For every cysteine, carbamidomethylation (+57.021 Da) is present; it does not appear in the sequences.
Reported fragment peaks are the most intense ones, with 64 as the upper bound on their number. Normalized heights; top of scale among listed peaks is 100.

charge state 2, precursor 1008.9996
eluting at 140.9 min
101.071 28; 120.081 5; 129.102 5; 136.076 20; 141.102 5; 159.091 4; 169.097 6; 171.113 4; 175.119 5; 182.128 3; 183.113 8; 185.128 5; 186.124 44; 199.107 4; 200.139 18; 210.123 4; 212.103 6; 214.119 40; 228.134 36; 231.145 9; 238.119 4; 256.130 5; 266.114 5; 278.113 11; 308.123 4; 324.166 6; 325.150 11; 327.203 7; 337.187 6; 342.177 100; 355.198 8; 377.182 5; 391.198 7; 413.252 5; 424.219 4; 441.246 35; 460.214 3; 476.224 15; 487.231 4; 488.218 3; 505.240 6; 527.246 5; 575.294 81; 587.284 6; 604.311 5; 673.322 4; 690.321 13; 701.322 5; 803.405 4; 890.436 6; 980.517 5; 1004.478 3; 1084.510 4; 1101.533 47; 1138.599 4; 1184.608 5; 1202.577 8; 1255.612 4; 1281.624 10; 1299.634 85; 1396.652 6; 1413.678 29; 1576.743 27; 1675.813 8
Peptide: NVQVYNPTPNSLDVRWD (99%)
PTMs: none
Molecular formula: C89H133N25O29
Precursor mass error: +7.2 ppm
Protein: Collagen alpha-1(XII) chain (COL12A1, Q99715)
Organism: Homo sapiens
Neutral mass: 2015.985 Da
Assignments: y3 (476.22); y4 (575.29); y5 (690.32); y6 (803.41); y7 (890.44); y8 (1004.48); y9 (1101.53); y10 (1202.58); y11 (1299.63); y12 (1413.68); y13 (1576.74); y14 (1675.81); b2 (214.12); b3 (342.18); b4 (441.25); b5 (604.31); y9-NH3 (1084.51); y11-H2O (1281.62); y12-NH3 (1396.65); b3-H2O (324.17); b3-NH3 (325.15); b4-NH3 (424.22); b5-NH3 (587.28); b6-NH3 (701.32); a2 (186.12); a4 (413.25); int PT-CO (171.11); int PT (199.11); int VQ-CO (200.14); int NP (212.10); int VQ (228.13); int YN (278.11); int VQV (327.20); int VYN (377.18); int QVY (391.20); int QVYN (505.24); int PNSLD (527.25); imm Q (101.07); imm Y (136.08); imm W (159.09)

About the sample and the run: This one is from Homo sapiens. Fragmentation = HCD.